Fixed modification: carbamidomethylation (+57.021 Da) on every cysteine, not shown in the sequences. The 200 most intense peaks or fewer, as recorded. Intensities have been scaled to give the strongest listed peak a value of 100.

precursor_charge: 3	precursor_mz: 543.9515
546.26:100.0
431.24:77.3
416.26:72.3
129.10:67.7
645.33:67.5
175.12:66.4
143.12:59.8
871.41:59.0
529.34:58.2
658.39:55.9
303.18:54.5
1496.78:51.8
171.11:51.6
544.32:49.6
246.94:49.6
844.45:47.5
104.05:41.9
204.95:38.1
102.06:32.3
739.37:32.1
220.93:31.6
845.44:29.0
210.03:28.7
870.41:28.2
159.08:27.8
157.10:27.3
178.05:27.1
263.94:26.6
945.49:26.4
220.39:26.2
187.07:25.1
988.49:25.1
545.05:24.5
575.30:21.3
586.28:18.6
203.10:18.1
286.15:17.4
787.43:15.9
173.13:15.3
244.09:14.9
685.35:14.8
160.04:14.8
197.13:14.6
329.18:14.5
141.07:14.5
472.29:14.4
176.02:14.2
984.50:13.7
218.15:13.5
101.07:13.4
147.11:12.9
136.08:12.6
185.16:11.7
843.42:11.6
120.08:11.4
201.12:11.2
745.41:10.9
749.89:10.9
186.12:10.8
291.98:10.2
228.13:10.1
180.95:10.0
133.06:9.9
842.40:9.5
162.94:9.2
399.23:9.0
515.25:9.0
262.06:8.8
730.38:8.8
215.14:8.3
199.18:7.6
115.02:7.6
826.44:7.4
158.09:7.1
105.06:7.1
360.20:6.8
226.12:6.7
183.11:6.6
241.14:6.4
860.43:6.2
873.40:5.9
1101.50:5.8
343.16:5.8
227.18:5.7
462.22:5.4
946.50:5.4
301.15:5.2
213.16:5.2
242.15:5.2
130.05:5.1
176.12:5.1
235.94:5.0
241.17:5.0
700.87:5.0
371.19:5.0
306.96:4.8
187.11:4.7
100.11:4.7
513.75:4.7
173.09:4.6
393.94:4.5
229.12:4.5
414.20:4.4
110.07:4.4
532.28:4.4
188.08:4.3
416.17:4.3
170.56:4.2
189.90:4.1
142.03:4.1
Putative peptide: VAGKDDVTGEELIQR
Est. probability: 0.99
Modifications: none
Chemical formula: C68H116N20O26
Calculated mass: 1628.8370 Da
Precursor error: -2.6 ppm
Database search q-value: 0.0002
Measured neutral mass: 1628.833 Da
Order taken from the database: V1-A2, K4-D6
Assigned peaks:
  101.07 immonium Q
  102.06 immonium E
  143.12 a2+
  158.09 y1-NH3+
  171.11 b2+
  175.12 y1+
  176.12 y1+ M+1
  228.13 b3+
  286.15 y2-NH3+
  301.15 int GKD
  303.18 y2+
  399.23 y3-NH3+
  416.26 y3+
  529.34 y4+
  586.28 b6+
  658.39 y5+
  685.35 b7+
  730.38 y13++
  787.43 y6+
  826.44 y7-H2O+
  843.42 b9+
  844.45 y7+
  945.49 y8+
  1101.50 b11+

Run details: Protease used: trypsin. Acquisition was done on Orbitrap Fusion. These are deconvoluted peaks, so an ion of higher charge, the precursor included, can appear at its 1+ m/z.